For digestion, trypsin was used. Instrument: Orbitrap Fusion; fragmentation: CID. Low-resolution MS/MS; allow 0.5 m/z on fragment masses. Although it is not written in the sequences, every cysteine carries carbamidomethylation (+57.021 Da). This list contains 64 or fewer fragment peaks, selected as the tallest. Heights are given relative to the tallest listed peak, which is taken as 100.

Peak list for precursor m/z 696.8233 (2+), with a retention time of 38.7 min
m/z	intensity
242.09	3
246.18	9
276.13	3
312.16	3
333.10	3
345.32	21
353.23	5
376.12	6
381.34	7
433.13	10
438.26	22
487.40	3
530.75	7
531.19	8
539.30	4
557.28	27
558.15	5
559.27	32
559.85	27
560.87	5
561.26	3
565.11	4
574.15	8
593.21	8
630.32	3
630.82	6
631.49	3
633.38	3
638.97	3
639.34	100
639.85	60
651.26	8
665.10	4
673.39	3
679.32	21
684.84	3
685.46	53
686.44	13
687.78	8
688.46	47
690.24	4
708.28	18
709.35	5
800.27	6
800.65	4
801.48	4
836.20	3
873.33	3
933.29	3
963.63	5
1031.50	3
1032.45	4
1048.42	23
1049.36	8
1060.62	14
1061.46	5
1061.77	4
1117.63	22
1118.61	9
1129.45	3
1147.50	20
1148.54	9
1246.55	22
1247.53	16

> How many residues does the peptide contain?
Residue count: 12.

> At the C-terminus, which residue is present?
K, lysine.

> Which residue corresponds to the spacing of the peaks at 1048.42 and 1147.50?
With a residue mass of 99.07, valine (V) matches the gap of 99.08.

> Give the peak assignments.
  246.18 y2 +VK
  345.32 y3 +V
  557.28 y5 +PD
  685.46 y6 +K
  963.63 y8 +YD
  1060.62 y9 +P
  531.19 y9²⁺
  1117.63 y10 +G
  559.27 y10²⁺
  639.34 y11²⁺ +C
  276.13 b2 +DC
  333.10 b3 +G
  593.21 b5 +PY
  708.28 b6 +D
  933.29 b8 +KP
  1048.42 b9 +D
  1147.50 b10 +V
  1246.55 b11 +V
  539.30 y5-H2O
  690.24 b6-H2O
  1031.50 b9-NH3
  1129.45 b10-H2O
  558.15 y5+i
  686.44 y6+i
  709.35 b6+i
  1049.36 b9+i
  1061.46 y9+i
  1118.61 y10+i
  1148.54 b10+i
  1247.53 b11+i

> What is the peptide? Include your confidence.
DCGPYDKPDVVK [0.99]